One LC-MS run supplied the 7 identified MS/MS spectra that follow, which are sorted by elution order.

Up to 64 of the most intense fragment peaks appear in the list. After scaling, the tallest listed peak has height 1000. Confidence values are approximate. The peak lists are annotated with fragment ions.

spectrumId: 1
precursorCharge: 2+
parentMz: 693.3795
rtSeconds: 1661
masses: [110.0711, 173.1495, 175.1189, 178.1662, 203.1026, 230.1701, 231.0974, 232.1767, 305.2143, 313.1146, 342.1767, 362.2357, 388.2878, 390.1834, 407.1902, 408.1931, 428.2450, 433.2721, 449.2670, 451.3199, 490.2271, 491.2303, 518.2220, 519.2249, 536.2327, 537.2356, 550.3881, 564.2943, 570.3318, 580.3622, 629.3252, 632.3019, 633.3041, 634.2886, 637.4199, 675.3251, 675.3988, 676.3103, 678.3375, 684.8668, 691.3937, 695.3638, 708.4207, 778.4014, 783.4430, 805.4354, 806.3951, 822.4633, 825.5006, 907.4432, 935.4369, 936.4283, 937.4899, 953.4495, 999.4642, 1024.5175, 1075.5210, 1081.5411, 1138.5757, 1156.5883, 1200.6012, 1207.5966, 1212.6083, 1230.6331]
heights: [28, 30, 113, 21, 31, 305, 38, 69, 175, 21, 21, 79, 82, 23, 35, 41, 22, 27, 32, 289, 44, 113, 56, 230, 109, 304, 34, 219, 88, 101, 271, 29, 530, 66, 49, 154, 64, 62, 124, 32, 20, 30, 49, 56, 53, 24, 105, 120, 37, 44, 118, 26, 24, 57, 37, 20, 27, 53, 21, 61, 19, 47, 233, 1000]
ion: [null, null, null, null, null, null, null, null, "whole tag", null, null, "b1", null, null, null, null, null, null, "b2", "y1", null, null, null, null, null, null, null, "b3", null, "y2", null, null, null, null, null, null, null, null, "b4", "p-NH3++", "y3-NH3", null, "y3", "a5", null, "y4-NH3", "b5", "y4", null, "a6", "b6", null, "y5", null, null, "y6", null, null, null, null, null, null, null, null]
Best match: (tmtpro)-GSDNQEK(tmtpro) (0.99)

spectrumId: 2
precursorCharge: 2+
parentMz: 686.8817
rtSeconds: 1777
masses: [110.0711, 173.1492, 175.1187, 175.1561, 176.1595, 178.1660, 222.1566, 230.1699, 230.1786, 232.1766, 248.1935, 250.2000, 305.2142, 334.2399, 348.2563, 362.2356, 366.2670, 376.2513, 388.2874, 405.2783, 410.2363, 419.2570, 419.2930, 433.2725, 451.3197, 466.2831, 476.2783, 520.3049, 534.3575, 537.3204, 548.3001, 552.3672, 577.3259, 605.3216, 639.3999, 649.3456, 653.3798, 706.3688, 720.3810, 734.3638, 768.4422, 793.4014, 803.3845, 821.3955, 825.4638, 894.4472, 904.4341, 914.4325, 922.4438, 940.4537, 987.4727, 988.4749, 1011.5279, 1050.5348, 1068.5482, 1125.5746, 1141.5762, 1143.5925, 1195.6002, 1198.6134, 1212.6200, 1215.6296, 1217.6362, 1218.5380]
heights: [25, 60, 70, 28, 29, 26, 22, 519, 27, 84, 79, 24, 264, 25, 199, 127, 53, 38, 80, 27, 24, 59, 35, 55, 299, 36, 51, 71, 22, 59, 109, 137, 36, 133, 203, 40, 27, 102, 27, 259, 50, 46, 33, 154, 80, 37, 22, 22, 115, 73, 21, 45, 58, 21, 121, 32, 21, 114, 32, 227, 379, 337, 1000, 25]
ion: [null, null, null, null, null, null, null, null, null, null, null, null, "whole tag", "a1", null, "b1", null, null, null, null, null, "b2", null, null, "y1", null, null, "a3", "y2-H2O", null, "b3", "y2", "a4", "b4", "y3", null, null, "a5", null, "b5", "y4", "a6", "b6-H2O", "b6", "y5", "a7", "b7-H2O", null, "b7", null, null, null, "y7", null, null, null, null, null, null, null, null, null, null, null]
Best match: (tmtpro)-GGEGESTK(tmtpro) (0.99)

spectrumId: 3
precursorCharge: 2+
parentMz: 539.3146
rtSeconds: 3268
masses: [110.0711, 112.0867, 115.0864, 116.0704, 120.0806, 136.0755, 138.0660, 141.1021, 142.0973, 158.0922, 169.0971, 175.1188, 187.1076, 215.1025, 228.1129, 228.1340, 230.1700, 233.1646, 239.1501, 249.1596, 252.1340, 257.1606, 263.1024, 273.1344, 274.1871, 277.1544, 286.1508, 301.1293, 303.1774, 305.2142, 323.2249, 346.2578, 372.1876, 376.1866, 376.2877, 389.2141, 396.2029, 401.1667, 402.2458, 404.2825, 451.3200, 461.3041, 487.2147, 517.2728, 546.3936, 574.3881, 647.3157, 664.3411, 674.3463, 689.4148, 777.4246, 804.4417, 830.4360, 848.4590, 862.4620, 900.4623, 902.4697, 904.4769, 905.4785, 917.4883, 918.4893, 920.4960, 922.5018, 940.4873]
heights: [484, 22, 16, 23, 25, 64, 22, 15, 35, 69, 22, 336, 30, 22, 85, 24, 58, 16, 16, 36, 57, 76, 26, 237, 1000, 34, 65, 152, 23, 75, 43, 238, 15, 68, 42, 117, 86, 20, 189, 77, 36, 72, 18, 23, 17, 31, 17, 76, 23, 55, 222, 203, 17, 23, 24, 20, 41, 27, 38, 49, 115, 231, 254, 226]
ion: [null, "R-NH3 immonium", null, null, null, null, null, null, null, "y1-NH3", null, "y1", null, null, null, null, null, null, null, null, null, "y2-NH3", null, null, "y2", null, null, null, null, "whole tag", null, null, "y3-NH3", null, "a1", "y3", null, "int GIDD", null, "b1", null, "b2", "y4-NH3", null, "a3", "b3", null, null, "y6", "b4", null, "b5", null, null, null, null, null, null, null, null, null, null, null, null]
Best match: (tmtpro)-VGIDDVR (0.99)

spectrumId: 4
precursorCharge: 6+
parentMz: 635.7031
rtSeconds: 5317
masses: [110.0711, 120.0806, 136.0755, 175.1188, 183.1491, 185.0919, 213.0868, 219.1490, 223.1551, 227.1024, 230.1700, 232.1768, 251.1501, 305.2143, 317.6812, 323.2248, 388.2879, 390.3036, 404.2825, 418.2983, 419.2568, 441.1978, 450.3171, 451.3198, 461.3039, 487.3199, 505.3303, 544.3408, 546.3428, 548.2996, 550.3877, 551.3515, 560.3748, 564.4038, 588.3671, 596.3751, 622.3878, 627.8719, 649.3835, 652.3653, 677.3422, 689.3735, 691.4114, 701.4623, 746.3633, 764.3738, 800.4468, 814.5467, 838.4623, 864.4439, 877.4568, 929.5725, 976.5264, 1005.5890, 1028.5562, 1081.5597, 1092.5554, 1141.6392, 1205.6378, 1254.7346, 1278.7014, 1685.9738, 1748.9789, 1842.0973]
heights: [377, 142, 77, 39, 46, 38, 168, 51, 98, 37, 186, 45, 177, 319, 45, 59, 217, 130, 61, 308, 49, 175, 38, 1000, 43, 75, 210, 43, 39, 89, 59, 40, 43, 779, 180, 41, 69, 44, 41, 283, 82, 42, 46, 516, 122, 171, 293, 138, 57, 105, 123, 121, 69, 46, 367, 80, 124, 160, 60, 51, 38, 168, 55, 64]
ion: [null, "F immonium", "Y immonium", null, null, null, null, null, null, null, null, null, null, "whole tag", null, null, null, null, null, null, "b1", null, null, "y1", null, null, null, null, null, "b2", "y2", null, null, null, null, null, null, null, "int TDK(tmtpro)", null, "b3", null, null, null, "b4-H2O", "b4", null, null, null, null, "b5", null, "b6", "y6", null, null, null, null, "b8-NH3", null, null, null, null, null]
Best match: (tmtpro)-NEESLVFVQTDK(tmtpro)PIYK(tmtpro)PEQTVK(tmtpro) (0.90)

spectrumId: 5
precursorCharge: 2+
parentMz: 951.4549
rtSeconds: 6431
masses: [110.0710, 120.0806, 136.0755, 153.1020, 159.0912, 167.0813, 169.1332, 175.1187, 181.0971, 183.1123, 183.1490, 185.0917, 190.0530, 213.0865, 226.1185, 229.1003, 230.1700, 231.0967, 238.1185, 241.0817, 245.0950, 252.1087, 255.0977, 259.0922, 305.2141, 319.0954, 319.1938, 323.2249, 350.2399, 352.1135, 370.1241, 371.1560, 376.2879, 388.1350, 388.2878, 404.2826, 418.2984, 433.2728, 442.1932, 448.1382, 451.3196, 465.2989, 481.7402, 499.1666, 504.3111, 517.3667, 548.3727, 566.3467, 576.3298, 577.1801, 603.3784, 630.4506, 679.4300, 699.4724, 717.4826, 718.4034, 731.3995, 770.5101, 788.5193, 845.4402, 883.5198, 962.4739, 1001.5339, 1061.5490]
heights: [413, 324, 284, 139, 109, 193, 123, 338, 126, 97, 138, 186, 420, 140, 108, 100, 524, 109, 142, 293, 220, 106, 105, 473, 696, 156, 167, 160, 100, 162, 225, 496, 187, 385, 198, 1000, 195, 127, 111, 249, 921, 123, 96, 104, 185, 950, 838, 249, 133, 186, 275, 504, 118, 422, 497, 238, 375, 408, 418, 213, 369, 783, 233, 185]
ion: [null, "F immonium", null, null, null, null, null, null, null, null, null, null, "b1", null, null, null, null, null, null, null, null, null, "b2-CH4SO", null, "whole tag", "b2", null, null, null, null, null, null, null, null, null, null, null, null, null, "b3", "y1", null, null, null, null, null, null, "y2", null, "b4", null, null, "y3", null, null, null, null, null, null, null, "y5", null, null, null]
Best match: (ac)-M(ox)EEEEEAIGFLDK(tmtpro) (0.99)

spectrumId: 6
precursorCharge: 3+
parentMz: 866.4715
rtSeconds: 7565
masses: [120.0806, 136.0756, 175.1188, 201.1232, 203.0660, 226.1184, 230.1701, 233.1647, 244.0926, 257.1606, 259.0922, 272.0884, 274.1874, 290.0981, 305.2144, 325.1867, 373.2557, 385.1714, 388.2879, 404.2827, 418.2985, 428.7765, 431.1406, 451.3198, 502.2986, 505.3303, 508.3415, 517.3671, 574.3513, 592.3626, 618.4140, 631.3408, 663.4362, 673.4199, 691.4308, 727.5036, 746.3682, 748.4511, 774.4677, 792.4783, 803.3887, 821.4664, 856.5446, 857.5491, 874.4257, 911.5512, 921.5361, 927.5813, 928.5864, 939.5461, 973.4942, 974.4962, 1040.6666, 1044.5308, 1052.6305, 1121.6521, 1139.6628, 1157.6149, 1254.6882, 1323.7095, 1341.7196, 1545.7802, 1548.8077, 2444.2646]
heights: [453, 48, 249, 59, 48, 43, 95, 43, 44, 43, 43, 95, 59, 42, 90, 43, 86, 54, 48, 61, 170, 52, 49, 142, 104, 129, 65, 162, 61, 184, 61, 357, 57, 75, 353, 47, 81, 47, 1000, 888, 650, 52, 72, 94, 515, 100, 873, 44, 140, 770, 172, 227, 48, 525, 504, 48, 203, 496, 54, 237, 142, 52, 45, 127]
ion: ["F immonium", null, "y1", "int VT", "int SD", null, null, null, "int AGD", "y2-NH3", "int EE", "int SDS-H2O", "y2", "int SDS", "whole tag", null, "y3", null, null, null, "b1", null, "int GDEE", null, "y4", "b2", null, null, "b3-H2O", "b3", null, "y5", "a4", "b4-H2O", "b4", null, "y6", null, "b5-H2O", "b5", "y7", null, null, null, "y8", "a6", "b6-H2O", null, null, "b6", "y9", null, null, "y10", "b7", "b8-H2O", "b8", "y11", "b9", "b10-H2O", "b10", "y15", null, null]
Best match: (tmtpro)-ISSVTFLSDSVLAVAGDEEVVR (0.99)
Likely also present: (tmtpro)-VLPLEALVTDAGEVTEM(ox)GK(tmtpro), charge 3, m/z 866.15; its peaks: 451.3198 [y1], 508.3415 [y2], 517.3671 [b2], 727.5036 [b4], 856.5446 [b5], 927.5813 [b6], 1040.6666 [b7]

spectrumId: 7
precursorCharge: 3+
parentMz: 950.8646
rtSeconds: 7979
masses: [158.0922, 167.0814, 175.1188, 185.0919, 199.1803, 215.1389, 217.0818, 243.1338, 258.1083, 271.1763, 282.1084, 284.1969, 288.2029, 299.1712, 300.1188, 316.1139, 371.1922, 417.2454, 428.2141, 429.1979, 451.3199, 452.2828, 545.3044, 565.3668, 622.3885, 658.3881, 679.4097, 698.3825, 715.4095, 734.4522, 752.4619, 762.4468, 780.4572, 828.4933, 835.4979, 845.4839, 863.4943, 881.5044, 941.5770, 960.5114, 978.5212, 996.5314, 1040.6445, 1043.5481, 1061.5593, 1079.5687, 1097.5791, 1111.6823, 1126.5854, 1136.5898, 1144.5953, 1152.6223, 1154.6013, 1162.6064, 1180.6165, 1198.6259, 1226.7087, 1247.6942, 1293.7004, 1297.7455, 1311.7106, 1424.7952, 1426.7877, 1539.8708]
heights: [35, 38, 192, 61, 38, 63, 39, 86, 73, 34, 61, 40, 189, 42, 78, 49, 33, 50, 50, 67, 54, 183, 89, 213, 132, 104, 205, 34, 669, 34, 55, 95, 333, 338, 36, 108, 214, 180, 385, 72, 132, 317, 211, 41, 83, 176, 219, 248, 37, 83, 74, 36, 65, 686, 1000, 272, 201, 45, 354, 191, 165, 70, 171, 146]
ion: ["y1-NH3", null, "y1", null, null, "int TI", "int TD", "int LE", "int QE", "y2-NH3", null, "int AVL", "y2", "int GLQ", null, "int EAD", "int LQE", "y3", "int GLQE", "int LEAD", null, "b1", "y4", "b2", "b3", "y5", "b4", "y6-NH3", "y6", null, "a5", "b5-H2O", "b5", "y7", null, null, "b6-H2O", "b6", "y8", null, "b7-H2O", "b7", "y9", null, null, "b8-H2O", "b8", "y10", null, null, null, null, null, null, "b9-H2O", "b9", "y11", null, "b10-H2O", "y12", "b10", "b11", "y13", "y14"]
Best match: (tmtpro)-FLGGTTDTTILEADAVLLGLQEIR (0.99)

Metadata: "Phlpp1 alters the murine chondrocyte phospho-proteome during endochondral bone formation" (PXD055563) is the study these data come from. The sample was prepared from Mus musculus. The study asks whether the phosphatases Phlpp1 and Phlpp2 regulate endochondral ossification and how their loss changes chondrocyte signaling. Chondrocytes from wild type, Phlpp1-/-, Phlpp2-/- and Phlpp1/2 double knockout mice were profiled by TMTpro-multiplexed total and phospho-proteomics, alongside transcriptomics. Conditions of this sample: material: chondrocytes; extract: total protein (unenriched); fraction: 07. The protein sample was treated with trypsin for digestion. Source instrument: Orbitrap Fusion Lumos.